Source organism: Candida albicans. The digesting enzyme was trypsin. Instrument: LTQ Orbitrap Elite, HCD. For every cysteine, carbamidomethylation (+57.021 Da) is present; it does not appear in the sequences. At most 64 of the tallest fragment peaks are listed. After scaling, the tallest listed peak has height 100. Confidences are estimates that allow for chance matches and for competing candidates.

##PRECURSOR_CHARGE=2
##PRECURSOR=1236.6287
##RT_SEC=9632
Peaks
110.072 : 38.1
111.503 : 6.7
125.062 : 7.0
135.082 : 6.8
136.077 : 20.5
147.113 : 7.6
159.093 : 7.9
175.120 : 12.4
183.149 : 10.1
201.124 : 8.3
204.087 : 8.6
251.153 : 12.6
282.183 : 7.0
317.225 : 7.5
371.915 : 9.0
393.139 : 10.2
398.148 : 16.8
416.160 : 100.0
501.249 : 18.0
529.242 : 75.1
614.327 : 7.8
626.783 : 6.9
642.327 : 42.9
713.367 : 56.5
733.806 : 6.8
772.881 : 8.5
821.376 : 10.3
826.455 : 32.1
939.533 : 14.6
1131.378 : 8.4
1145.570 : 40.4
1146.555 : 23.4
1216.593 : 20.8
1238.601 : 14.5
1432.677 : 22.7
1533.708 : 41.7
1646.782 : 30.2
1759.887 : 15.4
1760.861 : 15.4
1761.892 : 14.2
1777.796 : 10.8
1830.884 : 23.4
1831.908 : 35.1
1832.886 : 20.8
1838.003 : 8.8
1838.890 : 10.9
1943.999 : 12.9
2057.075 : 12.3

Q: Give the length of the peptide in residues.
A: Residues: 21.

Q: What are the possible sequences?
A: DYHLIALLTSEAPNLNCVLCR - 0.99

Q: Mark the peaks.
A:
110.072: Imm-H
136.077: Imm-Y
175.120: y1
251.153: internal-HL
398.148: b3-18
416.160: b3
501.249: a4
529.242: b4
642.327: b5
713.367: b6
821.376: y6
826.455: b7
939.533: b8
1145.570: y9
1216.593: y10
1432.677: y12
1533.708: y13
1646.782: y14
1759.887: y15
1830.884: y16
1943.999: y17
2057.075: y18